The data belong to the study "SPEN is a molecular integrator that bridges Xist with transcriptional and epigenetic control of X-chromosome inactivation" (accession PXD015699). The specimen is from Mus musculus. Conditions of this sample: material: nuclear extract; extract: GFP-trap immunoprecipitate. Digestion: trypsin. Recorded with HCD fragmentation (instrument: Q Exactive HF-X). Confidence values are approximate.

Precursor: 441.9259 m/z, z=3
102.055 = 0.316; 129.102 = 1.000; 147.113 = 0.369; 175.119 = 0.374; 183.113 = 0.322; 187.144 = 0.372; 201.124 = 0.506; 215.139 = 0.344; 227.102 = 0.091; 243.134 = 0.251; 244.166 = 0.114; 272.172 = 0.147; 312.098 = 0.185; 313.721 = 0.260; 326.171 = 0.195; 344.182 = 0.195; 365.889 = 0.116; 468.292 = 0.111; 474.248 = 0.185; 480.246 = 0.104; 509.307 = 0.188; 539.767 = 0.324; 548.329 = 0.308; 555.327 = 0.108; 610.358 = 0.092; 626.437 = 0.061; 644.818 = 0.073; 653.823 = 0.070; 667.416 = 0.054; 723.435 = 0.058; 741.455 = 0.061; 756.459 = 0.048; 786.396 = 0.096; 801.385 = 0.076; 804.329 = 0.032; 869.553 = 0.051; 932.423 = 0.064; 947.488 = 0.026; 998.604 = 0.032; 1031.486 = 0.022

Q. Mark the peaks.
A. y1 147.113, y2 244.166, y5 626.437, y5^2+ 313.721, y6 741.455, y7 869.553, y8 998.604, y9^2+ 548.329, y9^3+ 365.889, b3 326.171, y1-H2O 129.102, a1 102.055, a2 201.124

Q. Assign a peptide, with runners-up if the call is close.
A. EVPEKDLRLPK - very high, 99%